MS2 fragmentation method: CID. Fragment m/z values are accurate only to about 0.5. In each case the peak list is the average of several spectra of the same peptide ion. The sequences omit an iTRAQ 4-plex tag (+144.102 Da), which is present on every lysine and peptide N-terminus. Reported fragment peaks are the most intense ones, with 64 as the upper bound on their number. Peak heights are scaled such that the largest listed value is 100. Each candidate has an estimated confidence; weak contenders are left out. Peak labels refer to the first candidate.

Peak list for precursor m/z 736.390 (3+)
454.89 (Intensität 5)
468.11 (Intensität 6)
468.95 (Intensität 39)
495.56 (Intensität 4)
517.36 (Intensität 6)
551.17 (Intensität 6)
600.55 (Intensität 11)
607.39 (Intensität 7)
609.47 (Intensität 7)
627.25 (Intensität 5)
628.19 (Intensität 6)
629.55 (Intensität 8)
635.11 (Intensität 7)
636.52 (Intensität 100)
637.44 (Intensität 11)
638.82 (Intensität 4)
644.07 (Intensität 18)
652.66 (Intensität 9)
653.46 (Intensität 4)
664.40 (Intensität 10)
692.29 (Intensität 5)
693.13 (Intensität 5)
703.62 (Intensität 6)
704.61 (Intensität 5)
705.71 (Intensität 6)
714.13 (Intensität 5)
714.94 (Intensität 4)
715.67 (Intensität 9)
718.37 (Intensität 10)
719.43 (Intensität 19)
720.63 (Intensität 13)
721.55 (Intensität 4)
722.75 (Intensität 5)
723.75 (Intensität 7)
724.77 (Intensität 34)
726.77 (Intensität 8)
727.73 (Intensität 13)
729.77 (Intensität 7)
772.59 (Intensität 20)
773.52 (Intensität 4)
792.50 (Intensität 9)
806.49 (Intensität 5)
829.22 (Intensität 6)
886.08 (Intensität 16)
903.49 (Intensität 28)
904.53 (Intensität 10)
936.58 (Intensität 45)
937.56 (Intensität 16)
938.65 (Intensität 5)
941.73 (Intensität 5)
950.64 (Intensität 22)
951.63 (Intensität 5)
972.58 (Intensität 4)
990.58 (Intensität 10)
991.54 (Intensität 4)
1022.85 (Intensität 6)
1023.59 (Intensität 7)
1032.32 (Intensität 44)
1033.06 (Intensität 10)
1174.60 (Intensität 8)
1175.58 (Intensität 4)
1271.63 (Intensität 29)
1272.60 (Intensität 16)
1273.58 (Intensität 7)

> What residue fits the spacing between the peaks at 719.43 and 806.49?
A difference of 87.06 is observed; it matches serine (S), residue mass 87.03.

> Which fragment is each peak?
468.95 = b5^2 | 517.36 = b6^2 | 609.47 = b8^2 | 636.52 = y13^2 | 644.07 = b9-H2O^2 | 664.40 = b4 | 719.43 = y7 | 772.59 = y14^2 | 806.49 = y8 | 829.22 = y15^2 | 886.08 = y16^2 | 903.49 = y9 | 904.53 = y9 isotope | 936.58 = b5 | 937.56 = b5 isotope | 950.64 = y17^2 | 990.58 = y10 | 991.54 = y10 isotope | 1174.60 = y12 | 1175.58 = y12 isotope | 1271.63 = y13 | 1272.60 = y13 isotope

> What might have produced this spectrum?
YENLKPPSSPSPTASSTR
Confidence in the match: high, 99%
Next best: none found

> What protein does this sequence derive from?
Protein TIC 62, chloroplastic (TIC62, Q8H0U5), residues 451 to 468.

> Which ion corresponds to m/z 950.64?
Ion: y17^2. m/z: 950.64. Corresponds to the last 17 residues (ENLKPPSSPSPTASSTR), charge 2+.